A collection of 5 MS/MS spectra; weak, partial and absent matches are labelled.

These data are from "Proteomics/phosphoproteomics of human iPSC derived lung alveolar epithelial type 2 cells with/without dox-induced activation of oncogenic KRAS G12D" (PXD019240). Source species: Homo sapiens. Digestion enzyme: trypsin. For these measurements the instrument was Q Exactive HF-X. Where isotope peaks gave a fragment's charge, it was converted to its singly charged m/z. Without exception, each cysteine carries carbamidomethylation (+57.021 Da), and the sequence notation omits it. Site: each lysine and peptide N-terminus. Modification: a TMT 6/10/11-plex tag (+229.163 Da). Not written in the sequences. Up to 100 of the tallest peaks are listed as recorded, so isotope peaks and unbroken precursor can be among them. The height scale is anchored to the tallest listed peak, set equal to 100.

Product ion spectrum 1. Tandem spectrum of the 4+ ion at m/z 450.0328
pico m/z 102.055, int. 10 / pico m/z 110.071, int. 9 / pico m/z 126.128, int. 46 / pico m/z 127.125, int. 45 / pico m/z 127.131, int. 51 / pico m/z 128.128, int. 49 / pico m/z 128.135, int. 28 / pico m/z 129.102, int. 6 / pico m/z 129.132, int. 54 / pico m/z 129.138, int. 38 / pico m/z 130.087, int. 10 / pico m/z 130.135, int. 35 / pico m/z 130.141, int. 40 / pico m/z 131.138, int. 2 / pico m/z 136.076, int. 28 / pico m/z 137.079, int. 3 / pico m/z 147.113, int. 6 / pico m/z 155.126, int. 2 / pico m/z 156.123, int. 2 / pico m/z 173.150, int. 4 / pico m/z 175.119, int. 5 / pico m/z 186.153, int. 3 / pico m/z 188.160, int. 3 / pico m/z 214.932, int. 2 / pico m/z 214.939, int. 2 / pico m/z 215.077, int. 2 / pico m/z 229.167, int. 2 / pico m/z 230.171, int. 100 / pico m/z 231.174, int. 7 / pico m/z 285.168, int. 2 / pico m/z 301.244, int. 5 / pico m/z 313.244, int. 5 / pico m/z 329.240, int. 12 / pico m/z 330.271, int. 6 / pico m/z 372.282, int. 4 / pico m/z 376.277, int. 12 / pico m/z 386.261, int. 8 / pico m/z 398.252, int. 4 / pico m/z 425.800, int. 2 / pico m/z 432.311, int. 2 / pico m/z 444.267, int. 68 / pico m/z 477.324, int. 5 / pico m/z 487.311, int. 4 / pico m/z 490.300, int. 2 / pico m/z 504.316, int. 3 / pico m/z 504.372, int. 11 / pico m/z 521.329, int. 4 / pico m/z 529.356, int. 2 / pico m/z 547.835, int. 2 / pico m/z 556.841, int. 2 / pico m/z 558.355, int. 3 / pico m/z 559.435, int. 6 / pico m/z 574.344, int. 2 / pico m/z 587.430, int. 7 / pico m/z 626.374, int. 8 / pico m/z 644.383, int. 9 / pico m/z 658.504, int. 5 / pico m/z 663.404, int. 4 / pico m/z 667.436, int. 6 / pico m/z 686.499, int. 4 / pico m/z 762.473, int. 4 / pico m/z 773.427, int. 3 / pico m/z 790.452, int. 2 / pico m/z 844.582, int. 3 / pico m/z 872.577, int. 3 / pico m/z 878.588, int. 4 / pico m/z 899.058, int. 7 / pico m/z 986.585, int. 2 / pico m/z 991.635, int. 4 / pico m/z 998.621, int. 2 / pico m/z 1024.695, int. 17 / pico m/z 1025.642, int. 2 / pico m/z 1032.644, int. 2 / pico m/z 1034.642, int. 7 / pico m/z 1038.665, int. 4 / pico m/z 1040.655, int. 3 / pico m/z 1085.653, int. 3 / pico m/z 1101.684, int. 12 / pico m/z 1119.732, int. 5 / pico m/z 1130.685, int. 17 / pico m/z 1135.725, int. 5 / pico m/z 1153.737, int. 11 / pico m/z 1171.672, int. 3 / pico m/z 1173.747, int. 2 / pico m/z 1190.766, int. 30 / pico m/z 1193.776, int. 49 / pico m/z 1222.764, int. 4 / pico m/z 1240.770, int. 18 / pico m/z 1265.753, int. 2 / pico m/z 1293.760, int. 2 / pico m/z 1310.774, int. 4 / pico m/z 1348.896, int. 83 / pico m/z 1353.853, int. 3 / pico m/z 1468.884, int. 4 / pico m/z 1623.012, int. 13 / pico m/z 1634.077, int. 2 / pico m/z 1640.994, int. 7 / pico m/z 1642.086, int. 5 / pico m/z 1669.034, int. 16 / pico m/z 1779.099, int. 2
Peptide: VDTKALYATK
How sure: 35%
Identified fragments: 126.128 reporter, 127.125 reporter, 127.131 reporter, 128.128 reporter, 128.135 reporter, 129.132 reporter, 129.138 reporter, 130.135 reporter, 130.141 reporter, 131.138 reporter, 136.076 imm. Y, 137.079 imm. Y M+1, 230.171 tag ion, 231.174 tag ion M+1, 301.244 a1, 329.240 b1, 376.277 y1, 444.267 b2, 477.324 y2, 487.311 b5++, 490.300 y9+++, 899.058 precursor++, 1353.853 y8, 1468.884 y9

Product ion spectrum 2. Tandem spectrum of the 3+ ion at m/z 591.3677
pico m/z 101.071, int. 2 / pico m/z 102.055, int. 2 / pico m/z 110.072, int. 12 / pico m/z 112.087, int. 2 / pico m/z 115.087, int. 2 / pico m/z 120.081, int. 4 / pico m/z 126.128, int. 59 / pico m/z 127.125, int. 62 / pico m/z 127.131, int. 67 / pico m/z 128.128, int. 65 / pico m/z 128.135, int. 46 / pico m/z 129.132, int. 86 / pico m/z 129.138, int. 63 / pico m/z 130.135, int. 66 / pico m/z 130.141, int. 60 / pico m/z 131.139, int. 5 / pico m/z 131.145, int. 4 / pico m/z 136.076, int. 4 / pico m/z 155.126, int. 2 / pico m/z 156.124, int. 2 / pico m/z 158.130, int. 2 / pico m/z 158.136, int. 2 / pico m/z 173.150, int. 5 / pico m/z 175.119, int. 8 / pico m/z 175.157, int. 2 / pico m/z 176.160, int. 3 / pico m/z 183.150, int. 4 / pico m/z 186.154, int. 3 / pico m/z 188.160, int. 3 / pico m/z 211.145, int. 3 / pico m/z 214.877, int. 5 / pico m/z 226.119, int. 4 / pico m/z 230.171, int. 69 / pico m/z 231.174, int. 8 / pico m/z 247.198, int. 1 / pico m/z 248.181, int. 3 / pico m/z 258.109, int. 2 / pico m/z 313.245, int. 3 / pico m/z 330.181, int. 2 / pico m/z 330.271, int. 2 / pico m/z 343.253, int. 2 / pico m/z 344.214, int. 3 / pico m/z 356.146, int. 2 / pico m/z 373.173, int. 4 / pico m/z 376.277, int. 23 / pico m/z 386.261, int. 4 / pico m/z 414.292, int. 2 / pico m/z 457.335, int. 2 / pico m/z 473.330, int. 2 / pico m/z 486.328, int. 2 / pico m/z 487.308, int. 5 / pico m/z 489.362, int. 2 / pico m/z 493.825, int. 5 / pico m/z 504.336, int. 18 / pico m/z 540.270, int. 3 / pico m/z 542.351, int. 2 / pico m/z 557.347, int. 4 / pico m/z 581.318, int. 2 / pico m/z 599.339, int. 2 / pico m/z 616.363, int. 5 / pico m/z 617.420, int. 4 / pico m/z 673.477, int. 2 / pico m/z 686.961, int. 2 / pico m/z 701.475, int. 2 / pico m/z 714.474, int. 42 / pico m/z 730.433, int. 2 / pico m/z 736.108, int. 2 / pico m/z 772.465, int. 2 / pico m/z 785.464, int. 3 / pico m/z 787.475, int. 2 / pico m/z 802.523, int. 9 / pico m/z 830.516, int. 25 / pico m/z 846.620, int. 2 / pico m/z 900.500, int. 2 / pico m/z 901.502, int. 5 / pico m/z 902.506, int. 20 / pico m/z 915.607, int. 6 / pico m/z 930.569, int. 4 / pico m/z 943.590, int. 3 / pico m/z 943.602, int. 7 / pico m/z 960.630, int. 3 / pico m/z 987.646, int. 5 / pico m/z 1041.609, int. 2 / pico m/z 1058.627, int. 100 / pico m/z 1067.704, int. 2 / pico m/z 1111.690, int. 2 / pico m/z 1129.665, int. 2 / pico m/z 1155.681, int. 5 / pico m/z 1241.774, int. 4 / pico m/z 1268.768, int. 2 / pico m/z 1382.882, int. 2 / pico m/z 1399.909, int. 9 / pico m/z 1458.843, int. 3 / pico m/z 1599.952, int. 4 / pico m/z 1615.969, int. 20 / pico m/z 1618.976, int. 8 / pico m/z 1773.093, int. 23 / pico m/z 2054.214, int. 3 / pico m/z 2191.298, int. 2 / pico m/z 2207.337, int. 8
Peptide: no confident match

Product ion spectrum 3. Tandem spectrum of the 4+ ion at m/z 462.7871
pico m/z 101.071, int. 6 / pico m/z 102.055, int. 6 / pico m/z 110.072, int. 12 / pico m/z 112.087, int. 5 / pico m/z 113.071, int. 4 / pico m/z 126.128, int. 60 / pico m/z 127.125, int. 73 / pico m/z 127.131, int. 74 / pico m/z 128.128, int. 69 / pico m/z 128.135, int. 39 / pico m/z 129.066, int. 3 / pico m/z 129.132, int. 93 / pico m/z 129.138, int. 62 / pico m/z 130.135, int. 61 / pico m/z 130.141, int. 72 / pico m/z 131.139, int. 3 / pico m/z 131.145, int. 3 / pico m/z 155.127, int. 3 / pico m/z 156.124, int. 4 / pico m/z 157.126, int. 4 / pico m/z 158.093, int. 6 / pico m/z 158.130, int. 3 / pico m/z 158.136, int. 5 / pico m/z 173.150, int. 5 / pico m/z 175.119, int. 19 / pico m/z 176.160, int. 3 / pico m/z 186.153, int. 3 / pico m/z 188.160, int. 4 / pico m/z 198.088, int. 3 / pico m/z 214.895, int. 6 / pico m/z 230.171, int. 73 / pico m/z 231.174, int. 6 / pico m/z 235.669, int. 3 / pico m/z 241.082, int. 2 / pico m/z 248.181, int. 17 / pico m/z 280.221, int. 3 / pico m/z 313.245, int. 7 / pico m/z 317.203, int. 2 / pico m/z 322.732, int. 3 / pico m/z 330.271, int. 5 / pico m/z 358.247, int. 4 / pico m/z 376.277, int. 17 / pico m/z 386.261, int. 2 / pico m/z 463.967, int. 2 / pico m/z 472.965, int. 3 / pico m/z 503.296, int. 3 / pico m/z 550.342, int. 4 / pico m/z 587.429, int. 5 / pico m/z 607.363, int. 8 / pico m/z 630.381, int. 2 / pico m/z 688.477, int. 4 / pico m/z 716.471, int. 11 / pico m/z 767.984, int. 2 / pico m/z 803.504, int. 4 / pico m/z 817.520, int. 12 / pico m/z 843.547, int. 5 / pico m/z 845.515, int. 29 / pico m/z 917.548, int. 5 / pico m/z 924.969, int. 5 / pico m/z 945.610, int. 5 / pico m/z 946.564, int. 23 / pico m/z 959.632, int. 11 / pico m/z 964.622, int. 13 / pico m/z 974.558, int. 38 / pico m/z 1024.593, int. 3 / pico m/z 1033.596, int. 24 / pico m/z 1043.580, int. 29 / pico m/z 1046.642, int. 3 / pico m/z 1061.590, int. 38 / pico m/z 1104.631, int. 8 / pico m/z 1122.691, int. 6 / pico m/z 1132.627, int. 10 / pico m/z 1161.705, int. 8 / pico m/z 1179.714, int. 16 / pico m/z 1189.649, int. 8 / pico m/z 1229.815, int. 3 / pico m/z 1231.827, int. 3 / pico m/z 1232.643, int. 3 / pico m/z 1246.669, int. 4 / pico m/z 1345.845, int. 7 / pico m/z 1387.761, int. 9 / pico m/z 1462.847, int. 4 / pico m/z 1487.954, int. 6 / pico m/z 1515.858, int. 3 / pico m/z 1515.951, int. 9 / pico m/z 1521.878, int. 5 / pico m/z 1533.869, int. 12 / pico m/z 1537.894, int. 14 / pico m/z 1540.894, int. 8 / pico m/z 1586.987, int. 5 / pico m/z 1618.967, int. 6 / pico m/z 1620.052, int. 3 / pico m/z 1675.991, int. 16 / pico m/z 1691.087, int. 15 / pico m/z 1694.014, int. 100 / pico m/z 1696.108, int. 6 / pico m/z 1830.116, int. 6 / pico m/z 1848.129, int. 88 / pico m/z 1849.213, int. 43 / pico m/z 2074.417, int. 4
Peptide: SKENAKAVASR
How sure: 90%
Molecular formula: C71[13C]12H145N20[15N]3O23
Monoisotopic mass: 1847.1197 Da
Matched intensity: 54%
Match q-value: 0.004
Identified fragments: 102.055 imm. E, 112.087 imm. R-NH3, 126.128 reporter, 127.125 reporter, 127.131 reporter, 128.128 reporter, 128.135 reporter, 129.132 reporter, 129.138 reporter, 130.135 reporter, 130.141 reporter, 131.139 reporter, 131.145 reporter, 158.093 y1-NH3, 175.119 y1, 230.171 tag ion, 231.174 tag ion M+1, 317.203 b1, 472.965 b7+++, 503.296 y5, 803.504 b3, 917.548 b4, 1345.845 b6, 1487.954 a8, 1515.951 b8, 1586.987 b9, 1848.129 precursor

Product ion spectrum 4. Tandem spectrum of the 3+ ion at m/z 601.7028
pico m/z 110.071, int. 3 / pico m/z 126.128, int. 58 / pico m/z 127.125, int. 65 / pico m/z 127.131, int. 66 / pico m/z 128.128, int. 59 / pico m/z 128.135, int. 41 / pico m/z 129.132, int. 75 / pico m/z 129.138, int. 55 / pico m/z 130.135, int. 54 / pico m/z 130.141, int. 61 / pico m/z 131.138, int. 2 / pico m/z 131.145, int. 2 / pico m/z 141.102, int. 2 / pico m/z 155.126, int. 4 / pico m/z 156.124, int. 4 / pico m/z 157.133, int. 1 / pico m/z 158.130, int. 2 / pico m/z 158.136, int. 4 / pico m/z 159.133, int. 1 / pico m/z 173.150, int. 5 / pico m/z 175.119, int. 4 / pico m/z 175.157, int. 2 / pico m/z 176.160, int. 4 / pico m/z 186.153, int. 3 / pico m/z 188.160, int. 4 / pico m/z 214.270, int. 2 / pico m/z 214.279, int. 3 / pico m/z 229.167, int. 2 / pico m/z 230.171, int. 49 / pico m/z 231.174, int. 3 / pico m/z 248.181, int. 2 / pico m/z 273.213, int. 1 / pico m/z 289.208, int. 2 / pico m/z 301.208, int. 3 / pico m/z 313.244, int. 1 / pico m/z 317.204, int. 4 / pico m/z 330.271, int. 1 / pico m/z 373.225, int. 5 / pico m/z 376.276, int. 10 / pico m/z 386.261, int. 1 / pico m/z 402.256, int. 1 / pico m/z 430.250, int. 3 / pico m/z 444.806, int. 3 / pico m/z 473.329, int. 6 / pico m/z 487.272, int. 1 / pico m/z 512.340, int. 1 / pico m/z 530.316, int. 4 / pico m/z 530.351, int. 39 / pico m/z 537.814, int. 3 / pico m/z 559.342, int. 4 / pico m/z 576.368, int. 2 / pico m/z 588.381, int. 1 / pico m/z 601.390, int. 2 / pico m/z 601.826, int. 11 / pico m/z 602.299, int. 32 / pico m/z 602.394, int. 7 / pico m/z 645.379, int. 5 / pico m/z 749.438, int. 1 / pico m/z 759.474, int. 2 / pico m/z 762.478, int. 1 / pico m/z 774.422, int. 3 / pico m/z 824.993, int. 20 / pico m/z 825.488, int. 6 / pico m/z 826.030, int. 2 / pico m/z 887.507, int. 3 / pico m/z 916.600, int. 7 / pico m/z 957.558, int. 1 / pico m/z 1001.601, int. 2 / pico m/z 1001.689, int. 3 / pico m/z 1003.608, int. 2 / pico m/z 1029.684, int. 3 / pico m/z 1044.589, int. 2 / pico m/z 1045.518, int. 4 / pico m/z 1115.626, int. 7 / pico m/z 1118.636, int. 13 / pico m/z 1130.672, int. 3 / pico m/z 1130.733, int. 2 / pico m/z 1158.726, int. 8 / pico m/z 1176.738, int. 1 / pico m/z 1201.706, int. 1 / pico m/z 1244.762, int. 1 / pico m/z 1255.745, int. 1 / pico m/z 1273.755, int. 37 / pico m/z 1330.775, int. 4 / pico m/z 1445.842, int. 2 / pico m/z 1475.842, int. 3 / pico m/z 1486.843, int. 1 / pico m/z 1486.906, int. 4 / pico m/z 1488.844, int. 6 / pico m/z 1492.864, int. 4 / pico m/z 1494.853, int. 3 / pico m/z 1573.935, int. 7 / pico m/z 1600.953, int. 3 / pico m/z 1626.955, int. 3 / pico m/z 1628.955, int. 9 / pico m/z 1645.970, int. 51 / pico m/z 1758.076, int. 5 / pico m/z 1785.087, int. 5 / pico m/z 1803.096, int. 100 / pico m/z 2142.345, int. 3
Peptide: no peptide assigned

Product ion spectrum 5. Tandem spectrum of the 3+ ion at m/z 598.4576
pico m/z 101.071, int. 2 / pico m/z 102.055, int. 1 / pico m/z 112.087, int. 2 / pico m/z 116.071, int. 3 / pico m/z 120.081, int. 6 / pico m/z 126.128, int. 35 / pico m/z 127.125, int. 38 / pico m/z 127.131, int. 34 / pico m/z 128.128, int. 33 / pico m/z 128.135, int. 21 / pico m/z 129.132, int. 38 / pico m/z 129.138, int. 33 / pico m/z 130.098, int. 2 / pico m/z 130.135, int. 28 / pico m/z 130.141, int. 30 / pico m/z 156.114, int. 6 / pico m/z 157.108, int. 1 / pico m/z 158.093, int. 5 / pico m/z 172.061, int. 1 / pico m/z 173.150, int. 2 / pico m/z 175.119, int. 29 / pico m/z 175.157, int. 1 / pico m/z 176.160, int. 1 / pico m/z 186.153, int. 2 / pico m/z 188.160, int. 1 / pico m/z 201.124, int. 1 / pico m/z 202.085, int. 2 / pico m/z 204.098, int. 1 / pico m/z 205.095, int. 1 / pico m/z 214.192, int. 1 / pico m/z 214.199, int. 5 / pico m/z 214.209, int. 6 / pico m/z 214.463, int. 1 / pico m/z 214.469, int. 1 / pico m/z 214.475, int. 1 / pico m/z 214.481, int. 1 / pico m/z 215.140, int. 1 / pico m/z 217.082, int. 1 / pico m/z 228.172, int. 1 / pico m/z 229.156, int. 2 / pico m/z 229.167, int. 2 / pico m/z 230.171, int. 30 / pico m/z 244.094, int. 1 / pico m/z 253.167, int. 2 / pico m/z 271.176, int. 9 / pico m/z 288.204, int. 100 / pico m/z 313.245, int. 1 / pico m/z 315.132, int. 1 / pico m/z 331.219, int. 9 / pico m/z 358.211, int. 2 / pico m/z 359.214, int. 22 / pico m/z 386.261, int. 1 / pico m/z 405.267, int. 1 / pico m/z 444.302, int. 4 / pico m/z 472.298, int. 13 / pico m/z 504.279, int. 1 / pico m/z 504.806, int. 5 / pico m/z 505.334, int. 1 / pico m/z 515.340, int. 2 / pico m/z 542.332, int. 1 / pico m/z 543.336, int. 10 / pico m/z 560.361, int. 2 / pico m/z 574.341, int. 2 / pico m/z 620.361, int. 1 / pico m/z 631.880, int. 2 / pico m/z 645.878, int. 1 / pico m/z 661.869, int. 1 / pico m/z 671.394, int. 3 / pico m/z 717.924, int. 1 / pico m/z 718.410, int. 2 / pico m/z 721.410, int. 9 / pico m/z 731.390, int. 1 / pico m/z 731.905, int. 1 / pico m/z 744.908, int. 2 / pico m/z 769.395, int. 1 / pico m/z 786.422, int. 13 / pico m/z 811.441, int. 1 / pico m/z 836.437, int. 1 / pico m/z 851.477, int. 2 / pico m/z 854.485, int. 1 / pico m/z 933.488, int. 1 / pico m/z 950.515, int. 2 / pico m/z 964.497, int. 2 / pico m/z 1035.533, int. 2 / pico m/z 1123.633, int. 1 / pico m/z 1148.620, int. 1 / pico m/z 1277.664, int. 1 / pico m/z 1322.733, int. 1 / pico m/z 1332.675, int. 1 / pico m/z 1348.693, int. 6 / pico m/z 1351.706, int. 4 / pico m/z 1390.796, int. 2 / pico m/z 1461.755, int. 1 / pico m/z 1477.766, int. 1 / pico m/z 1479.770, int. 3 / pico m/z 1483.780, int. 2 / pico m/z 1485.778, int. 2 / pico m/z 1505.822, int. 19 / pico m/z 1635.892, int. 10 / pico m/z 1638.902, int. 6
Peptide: no reliable match